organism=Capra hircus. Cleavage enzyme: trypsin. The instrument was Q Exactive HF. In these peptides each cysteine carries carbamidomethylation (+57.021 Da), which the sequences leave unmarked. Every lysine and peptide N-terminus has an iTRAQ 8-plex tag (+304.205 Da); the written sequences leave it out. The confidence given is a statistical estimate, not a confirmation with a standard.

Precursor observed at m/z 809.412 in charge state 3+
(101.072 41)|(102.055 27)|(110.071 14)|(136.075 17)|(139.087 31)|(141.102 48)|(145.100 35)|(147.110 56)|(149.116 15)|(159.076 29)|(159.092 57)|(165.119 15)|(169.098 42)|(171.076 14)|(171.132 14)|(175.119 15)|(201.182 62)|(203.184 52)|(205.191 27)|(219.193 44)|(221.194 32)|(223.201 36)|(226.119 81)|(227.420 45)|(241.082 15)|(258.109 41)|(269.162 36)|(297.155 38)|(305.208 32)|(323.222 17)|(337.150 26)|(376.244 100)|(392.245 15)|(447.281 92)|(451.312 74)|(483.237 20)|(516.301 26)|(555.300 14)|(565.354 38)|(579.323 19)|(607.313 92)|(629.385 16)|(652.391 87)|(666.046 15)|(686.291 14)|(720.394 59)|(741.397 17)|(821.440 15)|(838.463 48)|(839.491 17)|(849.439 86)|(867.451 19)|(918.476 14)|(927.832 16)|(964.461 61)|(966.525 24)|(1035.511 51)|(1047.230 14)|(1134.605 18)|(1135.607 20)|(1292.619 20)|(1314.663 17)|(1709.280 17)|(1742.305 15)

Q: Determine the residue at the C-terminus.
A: Lysine [K].

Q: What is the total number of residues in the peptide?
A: Residue count: 17.

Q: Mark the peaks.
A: 451.312 y1, 565.354 y2, 652.391 y3, 838.463 y4, 966.525 y6, 1134.605 y8, 376.244 b1, 447.281 b2, 607.313 b3, 720.394 b4, 849.439 b5, 964.461 b6, 1035.511 b7, 1292.619 b9, 821.440 y4-NH3, 579.323 a3, 297.155 int(PAGA), 102.055 imm(E), 159.092 imm(W), 305.208 tag ion, 1135.607 y8 iso1

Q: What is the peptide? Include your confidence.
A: AACLEN[+0.9840]AQEPAGAWSNK
Conf.: 0.99

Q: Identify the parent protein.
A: Vigilin (HDLBP, A0A452FND3), residues 51 to 67 (shared; other genes: 5).